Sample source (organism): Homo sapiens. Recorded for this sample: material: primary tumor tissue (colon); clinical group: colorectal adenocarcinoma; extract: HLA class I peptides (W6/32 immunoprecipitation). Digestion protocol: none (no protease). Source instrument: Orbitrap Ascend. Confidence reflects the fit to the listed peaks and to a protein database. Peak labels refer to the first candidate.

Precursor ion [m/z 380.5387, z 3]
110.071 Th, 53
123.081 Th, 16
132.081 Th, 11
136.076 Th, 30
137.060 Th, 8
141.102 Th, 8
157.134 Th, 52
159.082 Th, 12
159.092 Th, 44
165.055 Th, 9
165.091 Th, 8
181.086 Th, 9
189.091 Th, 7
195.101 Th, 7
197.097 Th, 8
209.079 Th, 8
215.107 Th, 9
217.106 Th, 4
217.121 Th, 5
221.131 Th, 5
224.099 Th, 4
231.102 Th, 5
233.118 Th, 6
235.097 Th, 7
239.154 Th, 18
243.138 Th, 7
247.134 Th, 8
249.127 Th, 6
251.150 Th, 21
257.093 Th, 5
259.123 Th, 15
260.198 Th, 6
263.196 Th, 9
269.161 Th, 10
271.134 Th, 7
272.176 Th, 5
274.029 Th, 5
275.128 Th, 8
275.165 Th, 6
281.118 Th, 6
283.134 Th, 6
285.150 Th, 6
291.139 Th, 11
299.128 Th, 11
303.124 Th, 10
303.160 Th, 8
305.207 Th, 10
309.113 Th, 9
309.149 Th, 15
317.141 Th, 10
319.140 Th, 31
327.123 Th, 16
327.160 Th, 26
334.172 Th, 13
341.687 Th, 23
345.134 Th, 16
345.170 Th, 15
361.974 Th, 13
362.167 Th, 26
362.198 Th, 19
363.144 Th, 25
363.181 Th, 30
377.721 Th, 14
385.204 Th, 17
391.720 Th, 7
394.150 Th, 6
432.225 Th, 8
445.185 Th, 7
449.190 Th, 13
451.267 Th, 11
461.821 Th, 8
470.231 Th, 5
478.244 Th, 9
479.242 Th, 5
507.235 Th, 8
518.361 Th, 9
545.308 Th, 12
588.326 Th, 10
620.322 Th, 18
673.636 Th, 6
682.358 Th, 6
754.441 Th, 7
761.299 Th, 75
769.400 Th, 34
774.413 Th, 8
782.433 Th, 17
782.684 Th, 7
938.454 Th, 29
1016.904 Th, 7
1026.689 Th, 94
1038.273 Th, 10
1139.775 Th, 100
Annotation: 319.14 y2 +HY; 432.23 y3 +L; 545.31 y4 +L; 682.36 y5 +H; 341.69 y5(2+); 769.40 y6 +S; 385.20 y6(2+); 478.24 y7(2+) +W; 157.13 a2; 451.27 internal SHLL; 110.07 H immonium; 136.08 Y immonium; 159.09 W immonium
Call: ALWSHLLHY (99%)
Precursor mass error: +1.7 ppm | Matched intensity: 24% | Bonds covered: 6 of 8 | Neutral mass: 1138.594 Da